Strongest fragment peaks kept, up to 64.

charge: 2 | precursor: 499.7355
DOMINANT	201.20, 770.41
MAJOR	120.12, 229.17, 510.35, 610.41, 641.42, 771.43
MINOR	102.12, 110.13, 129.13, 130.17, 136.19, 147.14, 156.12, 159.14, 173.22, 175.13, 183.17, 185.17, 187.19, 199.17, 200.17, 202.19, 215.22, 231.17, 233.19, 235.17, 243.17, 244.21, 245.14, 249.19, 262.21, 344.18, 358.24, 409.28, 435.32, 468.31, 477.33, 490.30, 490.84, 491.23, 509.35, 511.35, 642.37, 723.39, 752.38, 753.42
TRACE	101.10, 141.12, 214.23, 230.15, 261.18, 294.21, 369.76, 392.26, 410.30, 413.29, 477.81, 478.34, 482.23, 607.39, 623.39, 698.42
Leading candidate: DIEMTFSR
Assignment confidence: 99%
PTMs: none | Monoisotopic mass: 997.4539 Da | Protein match: PUA domain containing protein (Nmar_1603, A9A621) | Location: 26-33 | Measured neutral mass: 997.456 Da | Order taken from the database: D1-I2
Identified fragments: immonium F = 120.12 | y1 = 175.13 | a2 = 201.20 | b2 = 229.17 | y2 = 262.21 | b3 = 358.24 | y3-NH3 = 392.26 | y3 = 409.28 | y3 iso1 = 410.30 | y4 = 510.35 | y4 iso1 = 511.35 | y5-H2O = 623.39 | y5 = 641.42 | y5 iso1 = 642.37 | y6-H2O = 752.38 | y6 = 770.41 | y6 iso1 = 771.43

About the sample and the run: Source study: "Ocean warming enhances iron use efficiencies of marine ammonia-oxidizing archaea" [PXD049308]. Derived from Nitrosopumilus maritimus SCM1. Experimental condition: strain: SCM1; material: whole cells; medium: trace metal clean medium with 1 mM ammonia. The digestion used trypsin. MS/MS acquired on Orbitrap Fusion. Fragment masses are of low resolution, good to about 0.5 m/z.